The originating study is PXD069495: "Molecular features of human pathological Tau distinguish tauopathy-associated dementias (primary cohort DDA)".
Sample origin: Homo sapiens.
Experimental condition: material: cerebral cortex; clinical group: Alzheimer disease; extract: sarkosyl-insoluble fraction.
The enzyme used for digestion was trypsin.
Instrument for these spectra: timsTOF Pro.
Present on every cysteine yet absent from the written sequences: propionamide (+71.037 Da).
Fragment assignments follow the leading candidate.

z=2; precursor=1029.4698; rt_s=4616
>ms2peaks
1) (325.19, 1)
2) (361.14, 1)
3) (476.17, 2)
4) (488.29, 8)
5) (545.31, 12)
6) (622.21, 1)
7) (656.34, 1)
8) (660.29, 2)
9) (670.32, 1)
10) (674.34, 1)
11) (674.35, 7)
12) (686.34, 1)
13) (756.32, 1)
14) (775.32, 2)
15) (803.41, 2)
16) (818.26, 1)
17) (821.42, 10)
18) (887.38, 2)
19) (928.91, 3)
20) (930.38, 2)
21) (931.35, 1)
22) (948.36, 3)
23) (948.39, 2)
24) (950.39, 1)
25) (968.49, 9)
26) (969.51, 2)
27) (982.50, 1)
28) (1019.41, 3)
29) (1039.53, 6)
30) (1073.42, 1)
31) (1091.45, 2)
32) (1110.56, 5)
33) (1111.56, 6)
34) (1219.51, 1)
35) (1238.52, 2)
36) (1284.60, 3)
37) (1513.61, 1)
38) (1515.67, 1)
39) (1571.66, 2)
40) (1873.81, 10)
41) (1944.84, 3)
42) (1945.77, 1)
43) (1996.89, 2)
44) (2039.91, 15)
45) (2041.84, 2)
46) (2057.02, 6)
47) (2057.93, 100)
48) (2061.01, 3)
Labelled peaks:
  325.19 b4-H2O+
  361.14 TGSD internal
  488.29 y4+
  545.31 y5+
  656.34 y6-H2O+
  660.29 b7+
  674.35 y6+
  756.32 b8-H2O+
  803.41 y7-H2O+
  821.42 y7+
  928.91 y17-NH3++
  930.38 b9-H2O+
  931.35 b9-NH3+
  948.36 b9+
  968.49 y8+
  1019.41 b10+
  1039.53 y9+
  1073.42 b11-NH3+
  1110.56 y10+
  1111.56 y10+ isotope
  1219.51 b12-H2O+
  1284.60 y11+
  1513.61 b14+
  1873.81 y17+
  1944.84 y18+
  2057.93 parent+
Peptide matches:
- LATGSDDNCAAFFEGPPFK, high, 99%
Modifications: only the fixed ones
Mass error: +2.4 ppm
Intensity explained: 79%
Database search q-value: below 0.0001
Organism: Homo sapiens
Order taken from the database: T3-D7, P16-K19